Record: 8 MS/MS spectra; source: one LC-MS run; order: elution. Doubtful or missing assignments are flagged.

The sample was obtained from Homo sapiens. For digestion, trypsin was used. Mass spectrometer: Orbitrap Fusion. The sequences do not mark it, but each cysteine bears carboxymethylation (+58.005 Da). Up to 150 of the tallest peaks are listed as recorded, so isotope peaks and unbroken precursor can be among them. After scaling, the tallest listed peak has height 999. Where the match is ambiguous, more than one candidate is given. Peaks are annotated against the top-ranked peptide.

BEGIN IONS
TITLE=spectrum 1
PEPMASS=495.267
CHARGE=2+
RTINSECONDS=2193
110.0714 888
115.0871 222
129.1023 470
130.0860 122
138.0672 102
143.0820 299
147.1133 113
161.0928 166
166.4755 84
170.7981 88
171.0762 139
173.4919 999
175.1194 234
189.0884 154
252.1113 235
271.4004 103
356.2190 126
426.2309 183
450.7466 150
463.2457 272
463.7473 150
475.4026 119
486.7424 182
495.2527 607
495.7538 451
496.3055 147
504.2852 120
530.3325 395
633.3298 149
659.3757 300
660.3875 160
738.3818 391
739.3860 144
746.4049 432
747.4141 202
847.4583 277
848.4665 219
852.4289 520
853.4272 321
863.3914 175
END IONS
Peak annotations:
* 147.1133 = y1 +K
* 530.3325 = y5
* 659.3757 = y6 +E
* 746.4049 = y7 +S
* 847.4583 = y8 +T
* 143.0820 = b2 +AA
* 129.1023 = y1-H2O
* 130.0860 = y1-NH3
* 450.7466 = y9-H2O^2+
* 115.0871 = a2
* 747.4141 = y7 isotope
* 848.4665 = y8 isotope
Top candidate: AATSEGVQVK
P(correct): 0.95
Other contenders: n/a

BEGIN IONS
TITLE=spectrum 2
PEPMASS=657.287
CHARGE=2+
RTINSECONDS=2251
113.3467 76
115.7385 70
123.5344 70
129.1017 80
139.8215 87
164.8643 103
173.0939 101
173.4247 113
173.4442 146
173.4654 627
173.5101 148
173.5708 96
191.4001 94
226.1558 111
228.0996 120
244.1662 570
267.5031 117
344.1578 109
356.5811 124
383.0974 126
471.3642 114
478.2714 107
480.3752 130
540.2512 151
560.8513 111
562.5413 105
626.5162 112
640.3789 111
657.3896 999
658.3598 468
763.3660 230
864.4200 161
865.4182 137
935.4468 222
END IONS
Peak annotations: no ion series assigned
Top candidate: none found

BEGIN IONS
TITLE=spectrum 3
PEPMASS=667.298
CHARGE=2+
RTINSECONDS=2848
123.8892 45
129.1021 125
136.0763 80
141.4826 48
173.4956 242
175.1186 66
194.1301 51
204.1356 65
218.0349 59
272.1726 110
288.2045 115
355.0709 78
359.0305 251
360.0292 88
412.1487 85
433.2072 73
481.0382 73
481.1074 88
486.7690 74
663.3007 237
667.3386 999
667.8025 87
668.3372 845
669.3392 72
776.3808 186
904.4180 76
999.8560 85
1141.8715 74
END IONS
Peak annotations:
* 175.1186 = y1 +R
* 433.2072 = y3 +EE
* 663.3007 = y5 +TE
* 776.3808 = y6 +L
* 412.1487 = b4-H2O
Top candidate: EGNEQLTEEER
P(correct): 0.85
Other contenders: n/a

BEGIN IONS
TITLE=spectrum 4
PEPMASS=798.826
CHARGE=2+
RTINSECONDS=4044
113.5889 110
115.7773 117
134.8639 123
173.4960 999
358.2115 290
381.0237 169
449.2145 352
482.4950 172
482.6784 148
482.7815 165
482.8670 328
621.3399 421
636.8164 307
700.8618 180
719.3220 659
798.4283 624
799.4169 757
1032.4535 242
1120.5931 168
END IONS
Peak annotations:
* 719.3220 = b6
Top candidate: KRCSEGHSCCSII
P(correct): 0.45
Other contenders: n/a

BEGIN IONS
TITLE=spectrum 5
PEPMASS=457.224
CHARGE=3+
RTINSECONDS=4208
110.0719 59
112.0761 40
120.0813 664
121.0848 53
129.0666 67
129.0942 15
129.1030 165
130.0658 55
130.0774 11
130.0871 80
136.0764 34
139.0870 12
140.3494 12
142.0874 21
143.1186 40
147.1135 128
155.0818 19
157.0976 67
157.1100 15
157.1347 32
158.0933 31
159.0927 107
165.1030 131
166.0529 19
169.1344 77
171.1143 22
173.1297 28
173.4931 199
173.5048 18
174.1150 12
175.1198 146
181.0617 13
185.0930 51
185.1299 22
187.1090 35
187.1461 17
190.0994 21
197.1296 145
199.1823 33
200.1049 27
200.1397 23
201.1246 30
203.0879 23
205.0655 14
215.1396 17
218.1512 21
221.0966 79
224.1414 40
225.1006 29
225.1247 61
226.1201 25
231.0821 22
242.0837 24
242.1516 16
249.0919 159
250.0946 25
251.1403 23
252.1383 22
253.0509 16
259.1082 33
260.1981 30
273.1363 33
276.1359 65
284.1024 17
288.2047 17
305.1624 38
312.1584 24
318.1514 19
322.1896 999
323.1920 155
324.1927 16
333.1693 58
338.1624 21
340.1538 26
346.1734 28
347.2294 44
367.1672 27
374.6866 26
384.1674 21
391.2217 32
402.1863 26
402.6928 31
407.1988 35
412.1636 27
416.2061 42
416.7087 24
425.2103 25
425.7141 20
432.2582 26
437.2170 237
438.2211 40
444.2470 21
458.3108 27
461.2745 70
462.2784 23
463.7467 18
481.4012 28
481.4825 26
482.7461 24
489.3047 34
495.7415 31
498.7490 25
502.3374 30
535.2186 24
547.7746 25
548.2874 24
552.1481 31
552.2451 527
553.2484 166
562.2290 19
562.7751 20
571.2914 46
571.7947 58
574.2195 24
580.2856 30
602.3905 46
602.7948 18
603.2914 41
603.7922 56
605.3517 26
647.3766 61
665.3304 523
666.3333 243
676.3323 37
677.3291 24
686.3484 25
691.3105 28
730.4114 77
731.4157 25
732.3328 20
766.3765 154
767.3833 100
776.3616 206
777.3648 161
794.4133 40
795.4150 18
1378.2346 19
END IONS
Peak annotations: no ion series assigned
Top candidate: no confident match

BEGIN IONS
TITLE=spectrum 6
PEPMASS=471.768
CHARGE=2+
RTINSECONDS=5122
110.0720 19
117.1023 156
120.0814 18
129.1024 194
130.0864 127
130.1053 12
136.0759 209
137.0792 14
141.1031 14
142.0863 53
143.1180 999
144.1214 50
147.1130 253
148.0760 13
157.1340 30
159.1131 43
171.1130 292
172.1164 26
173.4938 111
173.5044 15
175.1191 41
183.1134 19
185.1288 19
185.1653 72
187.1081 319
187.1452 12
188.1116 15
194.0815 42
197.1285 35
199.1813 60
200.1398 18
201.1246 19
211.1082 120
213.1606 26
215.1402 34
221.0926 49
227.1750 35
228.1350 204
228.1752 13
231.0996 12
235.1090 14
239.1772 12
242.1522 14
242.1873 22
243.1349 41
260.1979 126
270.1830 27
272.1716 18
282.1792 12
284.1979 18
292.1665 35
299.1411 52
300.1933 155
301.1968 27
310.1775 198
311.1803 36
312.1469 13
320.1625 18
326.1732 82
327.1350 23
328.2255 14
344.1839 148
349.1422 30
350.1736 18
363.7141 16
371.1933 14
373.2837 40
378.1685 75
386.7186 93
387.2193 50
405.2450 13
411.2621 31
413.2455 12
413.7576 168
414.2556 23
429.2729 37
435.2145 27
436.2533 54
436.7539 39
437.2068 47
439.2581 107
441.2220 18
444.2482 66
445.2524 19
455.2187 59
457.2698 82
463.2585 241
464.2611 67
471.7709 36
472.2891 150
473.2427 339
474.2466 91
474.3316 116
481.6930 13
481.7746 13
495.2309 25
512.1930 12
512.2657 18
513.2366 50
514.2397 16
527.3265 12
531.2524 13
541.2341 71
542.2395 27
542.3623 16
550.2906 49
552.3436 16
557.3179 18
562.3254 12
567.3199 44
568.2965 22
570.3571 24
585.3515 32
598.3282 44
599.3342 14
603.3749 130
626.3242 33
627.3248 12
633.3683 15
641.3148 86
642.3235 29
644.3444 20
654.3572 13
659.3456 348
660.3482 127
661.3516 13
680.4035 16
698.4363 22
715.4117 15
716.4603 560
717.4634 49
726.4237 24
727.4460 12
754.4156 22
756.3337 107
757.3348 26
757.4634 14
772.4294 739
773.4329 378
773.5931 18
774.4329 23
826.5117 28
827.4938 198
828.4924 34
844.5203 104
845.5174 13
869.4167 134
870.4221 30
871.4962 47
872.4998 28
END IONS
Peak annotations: no ion series assigned
Top candidate: no confident match

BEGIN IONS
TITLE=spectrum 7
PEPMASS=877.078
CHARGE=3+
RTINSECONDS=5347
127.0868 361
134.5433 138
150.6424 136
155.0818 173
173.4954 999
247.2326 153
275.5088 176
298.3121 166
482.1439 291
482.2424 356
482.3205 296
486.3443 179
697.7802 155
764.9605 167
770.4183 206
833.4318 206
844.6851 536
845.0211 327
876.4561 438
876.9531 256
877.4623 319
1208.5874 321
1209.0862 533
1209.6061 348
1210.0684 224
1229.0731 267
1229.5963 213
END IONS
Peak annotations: no ion series assigned
Top candidate: no reliable match

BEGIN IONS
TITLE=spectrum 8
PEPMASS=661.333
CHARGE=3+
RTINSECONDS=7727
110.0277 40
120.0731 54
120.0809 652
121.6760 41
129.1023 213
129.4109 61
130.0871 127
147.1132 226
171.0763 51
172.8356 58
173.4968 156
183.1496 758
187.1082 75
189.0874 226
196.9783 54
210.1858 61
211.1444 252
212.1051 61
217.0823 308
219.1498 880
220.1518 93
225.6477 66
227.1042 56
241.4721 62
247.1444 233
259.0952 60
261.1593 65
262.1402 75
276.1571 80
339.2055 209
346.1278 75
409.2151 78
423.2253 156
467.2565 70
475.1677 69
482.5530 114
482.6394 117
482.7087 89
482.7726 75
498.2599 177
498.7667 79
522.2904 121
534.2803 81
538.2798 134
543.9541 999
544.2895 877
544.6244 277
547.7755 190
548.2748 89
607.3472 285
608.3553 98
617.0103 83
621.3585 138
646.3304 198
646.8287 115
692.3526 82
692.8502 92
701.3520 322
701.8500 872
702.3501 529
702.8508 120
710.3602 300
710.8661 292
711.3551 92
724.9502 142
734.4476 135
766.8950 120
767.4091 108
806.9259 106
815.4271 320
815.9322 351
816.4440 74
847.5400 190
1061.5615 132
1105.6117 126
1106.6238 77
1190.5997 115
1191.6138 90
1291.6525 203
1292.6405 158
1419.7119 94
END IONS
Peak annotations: no ion series assigned
Top candidate: none found